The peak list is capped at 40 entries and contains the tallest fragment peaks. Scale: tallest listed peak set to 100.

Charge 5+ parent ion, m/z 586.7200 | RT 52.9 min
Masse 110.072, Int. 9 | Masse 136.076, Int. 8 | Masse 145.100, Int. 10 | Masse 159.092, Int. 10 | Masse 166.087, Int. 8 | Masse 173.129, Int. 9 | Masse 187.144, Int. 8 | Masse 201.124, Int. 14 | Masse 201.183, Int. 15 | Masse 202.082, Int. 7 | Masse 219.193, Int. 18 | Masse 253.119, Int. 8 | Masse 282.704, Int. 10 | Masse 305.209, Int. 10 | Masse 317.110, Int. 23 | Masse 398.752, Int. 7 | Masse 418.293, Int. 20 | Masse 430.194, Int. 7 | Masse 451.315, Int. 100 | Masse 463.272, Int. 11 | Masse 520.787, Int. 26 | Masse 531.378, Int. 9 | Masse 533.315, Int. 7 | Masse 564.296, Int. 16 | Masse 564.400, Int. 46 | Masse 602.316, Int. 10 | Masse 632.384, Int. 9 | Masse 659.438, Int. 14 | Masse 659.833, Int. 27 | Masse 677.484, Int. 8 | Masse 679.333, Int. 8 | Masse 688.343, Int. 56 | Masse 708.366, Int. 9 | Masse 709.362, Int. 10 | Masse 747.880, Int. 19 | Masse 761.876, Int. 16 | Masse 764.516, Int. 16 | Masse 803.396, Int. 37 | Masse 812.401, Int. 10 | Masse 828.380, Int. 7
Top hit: [+304.2054]-IIQHEDYN[+0.9840]GFTISNDISLLK[+304.2054] [low] or [+304.2054]-IIQHEDYN[+0.9840]GFTLSNDISLLK[+304.2054] [low]
I/L variants: identical fragment masses.
Observed mass: 2928.564 Da
Assigned peaks, taking the likeliest candidate:
  451.315 y1
  688.343 b9++
  564.400 y2
  803.396 b11-H2O++
  659.833 b8++
  520.787 b6++
  317.110 int. SND
  418.293 b1
  761.876 b10++
  764.516 y4
  659.438 b3
  201.124 int. IS
  463.272 b5++
  812.401 b11++
  282.704 y2++
  602.316 b7++
  173.129 int. IS-CO
  110.072 H immonium
  531.378 b2
  679.333 b9-H2O++
  136.076 Y immonium
  677.484 y3
  202.082 int. SN
  430.194 int. ISND
  398.752 b4++

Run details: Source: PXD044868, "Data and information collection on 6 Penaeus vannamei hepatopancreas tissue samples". Species sampled: Penaeus vannamei. Experimental condition: material: hepatopancreas; treatment: white spot syndrome virus infection; time: 12 h post infection. Enzymatic digestion was performed using trypsin. These spectra were measured on Q Exactive HF.